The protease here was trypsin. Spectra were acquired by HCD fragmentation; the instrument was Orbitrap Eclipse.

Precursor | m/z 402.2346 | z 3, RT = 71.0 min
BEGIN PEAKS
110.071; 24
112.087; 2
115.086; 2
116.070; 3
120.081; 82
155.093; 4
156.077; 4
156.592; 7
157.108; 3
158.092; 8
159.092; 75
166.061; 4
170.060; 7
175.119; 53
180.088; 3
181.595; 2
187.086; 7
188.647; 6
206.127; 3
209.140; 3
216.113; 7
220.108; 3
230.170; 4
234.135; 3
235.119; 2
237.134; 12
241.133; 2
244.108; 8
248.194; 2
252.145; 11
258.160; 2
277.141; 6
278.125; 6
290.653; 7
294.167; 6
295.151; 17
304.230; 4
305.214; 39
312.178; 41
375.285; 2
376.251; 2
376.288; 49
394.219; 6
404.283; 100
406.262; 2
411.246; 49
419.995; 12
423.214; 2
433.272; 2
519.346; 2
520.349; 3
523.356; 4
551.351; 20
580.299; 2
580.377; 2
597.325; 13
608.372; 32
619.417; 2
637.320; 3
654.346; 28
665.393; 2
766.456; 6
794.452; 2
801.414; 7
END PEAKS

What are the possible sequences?
1) (+304.21)-VFGWVHR (confident)

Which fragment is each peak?
y1 = 175.119, y2 = 312.178, y2^2+ = 156.592, y3 = 411.246, y3^2+ = 206.127, y4 = 597.325, y5 = 654.346, y6 = 801.414, b1 = 404.283, b2 = 551.351, b3 = 608.372, b4 = 794.452, y1-H2O = 157.108, y1-NH3 = 158.092, y2-H2O = 294.167, y2-NH3 = 295.151, y3-NH3 = 394.219, y4-NH3 = 580.299, y4-NH3^2+ = 290.653, y5-NH3 = 637.320, a1 = 376.288, a2 = 523.356, a3 = 580.377, a4 = 766.456, VH-CO internal = 209.140, GW-CO internal = 216.113, VH internal = 237.134, GW internal = 244.108, WVH internal = 423.214, immonium H = 110.071, immonium R-NH3 = 112.087, immonium F = 120.081, immonium W = 159.092, cleaved tag = 305.214

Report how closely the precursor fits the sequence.
Using the theoretical m/z of 402.2352, one obtains an error of -1.5 ppm.